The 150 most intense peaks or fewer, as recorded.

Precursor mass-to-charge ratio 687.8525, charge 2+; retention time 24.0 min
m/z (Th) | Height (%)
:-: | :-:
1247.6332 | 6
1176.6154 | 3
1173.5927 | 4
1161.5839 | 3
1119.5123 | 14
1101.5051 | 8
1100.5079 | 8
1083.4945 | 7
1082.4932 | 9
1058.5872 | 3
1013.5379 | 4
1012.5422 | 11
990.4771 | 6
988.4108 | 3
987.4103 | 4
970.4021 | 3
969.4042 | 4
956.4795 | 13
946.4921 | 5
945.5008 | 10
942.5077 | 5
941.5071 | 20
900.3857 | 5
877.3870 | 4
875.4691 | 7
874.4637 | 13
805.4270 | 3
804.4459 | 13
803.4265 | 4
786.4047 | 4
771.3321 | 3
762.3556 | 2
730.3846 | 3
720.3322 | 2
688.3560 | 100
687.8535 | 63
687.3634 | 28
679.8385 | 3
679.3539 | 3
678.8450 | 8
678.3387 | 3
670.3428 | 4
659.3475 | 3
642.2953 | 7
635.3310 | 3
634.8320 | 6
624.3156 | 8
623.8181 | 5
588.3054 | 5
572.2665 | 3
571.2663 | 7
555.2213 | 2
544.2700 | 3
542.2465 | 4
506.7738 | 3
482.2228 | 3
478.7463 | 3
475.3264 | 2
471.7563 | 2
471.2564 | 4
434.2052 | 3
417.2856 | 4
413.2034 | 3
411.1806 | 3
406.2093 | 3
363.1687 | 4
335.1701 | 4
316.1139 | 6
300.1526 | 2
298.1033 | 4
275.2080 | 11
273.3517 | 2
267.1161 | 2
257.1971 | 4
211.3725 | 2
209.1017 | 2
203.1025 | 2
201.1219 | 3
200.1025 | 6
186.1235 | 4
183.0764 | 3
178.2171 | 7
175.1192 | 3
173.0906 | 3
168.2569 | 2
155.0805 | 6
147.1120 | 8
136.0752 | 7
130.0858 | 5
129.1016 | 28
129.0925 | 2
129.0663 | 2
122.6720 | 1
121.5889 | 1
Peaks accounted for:
147.1120: y1
275.2080: y2
475.3264: y4
804.4459: y7
941.5071: y8
471.2564: y8(2+)
1012.5422: y9
506.7738: y9(2+)
588.3054: y10(2+)
623.8181: y11(2+)
659.3475: y12(2+)
129.0663: b2
200.1025: b3
363.1687: b4
434.2052: b5
571.2663: b6
642.2953: b7
771.3321: b8
900.3857: b9
987.4103: b10
1100.5079: b11
129.1016: y1-H2O
130.0858: y1-NH3
257.1971: y2-H2O
969.4042: b10-H2O
1082.4932: b11-H2O
335.1701: a4
406.2093: a5
678.8450: precursor-H2O(2+)
687.8535: precursor(2+)
201.1219: internal SI
209.1017: internal AH
136.0752: imm(Y)
471.7563: y8(2+) 13C
572.2665: b6 13C
688.3560: precursor(2+) 13C
942.5077: y8 13C
970.4021: b10-H2O 13C
988.4108: b10 13C
1013.5379: y9 13C
1083.4945: b11-H2O 13C
1101.5051: b11 13C
Candidate peptides: {"GAAYAHAEESIKK": "high"}
Modifications: none
Elemental formula: C60H95N17O20
Calculated mass: 1373.6939 Da
Source protein: 2-hydroxyacyl-CoA lyase 1 (HACL1, Q9UJ83)
Position in protein: 223-235
Species: Homo sapiens
Precursor neutral mass: 1373.690 Da
Order not shown by the fragments: none

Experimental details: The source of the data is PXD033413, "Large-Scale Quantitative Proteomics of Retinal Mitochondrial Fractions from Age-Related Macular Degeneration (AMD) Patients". The sample was taken from Homo sapiens. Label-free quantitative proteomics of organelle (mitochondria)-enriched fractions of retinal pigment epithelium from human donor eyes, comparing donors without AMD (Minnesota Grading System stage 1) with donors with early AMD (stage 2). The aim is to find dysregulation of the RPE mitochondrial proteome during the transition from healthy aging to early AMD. Sample conditions: material: retinal pigment epithelium, organelle-enriched fraction; clinical group: no AMD (Minnesota Grading System stage 1). The enzyme used for digestion was trypsin. Instrument for these spectra: Orbitrap Fusion Lumos.